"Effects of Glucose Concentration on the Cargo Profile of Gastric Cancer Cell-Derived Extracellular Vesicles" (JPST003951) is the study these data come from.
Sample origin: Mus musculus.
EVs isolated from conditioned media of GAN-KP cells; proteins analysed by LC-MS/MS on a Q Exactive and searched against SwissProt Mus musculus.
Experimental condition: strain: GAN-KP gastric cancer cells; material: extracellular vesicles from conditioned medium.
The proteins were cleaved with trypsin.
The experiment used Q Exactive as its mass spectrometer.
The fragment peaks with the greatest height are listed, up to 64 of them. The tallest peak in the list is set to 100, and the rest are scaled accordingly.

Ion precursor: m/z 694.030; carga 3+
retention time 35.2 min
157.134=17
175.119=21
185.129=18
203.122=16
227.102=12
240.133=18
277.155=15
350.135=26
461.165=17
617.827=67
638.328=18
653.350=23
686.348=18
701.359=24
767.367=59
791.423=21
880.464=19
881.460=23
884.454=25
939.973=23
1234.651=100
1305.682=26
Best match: LAQGEYIAPEKIENVYSR (confidence 99%)
Calculated mass: 2079.0637 Da | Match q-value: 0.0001 | Source protein: Long-chain-fatty-acid--CoA ligase 5 (Acsl5, Q8JZR0) | Location: 547-564 | Stretches of unproven order: L1-A2, G4-E5, Y6-I7, P9-K11, N14-S17
Labelled peaks:
157.134=17 a2+
175.119=21 y1+
185.129=18 b2+
203.122=16 unassigned
227.102=12 int(PE)
240.133=18 unassigned
277.155=15 int(YI)
350.135=26 int(GEY)
461.165=17 unassigned
617.827=67 y10++
638.328=18 y5+
653.350=23 y11++
686.348=18 unassigned
701.359=24 unassigned
767.367=59 y6+
791.423=21 y13++
880.464=19 y7+
881.460=23 unassigned
884.454=25 y15++
939.973=23 y16-NH3++
1234.651=100 y10+
1305.682=26 y11+